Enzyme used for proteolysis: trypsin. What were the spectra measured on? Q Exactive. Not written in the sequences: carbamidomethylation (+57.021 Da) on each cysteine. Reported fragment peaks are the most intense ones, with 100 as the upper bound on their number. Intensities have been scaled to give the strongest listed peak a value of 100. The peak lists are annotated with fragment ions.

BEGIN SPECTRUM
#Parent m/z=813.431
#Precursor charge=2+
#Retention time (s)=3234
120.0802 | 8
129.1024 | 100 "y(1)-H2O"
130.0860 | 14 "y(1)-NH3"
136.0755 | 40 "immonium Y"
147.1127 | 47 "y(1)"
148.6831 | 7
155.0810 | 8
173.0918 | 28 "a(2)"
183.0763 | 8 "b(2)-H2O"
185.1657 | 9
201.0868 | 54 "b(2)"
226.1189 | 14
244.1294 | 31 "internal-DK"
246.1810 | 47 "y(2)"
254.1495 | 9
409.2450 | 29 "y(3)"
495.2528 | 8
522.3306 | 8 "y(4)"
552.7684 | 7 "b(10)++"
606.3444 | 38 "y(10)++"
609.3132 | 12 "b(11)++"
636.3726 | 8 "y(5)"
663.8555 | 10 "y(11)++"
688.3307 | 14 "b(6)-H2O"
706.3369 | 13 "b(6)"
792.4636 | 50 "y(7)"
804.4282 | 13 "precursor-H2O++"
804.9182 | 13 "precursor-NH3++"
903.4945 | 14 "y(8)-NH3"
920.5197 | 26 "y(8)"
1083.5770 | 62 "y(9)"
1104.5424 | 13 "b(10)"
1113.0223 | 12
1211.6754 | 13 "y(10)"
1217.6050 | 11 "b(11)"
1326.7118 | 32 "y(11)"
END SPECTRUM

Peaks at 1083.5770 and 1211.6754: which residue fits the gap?
Spacing 128.0984 -> lysine (K), residue mass 128.0950.

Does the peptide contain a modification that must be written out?
None to report.

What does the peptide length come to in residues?
Residue count: 14.

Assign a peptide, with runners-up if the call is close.
EAVDKYQGVNLYVK
Estimated confidence: 99%

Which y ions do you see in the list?
y1, y2, y3, y4, y5, y7, y8, y9, y10 and y11.

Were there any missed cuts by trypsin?
1, after K5.

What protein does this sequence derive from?
Polyadenylate-binding protein (LOC101261596, A0A3Q7JBV0), residues 319 to 332.